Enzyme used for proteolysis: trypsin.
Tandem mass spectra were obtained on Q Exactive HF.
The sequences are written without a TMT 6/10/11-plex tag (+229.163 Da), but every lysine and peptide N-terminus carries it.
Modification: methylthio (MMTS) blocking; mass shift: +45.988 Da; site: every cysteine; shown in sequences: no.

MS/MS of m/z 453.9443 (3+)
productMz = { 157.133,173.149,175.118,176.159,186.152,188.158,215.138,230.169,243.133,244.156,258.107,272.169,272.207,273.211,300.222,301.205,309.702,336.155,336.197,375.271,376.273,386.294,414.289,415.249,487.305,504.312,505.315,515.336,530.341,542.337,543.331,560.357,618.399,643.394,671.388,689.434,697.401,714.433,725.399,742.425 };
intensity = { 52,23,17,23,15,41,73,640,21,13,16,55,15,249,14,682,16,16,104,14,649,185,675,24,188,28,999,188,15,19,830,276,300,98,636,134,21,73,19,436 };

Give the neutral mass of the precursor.
1358.811 Da, the result of (m/z minus 1.00728) times 3.

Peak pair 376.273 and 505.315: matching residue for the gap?
They sit 129.042 apart, and that matches glutamate (E) (residue mass 129.043).

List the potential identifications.
ALEQALEK
Est. probability: 99%

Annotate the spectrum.
215.138 (int LE-CO), 230.169 (whole tag), 243.133 (int LE), 244.156 (y2-H2O 2+), 258.107 (int EQ), 273.211 (a1), 301.205 (b1), 309.702 (y3 2+), 376.273 (y1), 386.294 (a2), 414.289 (b2), 487.305 (y2-H2O), 505.315 (y2), 515.336 (a3), 543.331 (b3), 618.399 (y3), 643.394 (a4), 671.388 (b4), 689.434 (y4), 714.433 (a5), 725.399 (b5-NH3), 742.425 (b5)

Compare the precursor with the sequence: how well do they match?
Since the calculated m/z is 453.9464, the error works out to -4.7 ppm.

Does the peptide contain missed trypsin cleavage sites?
Zero.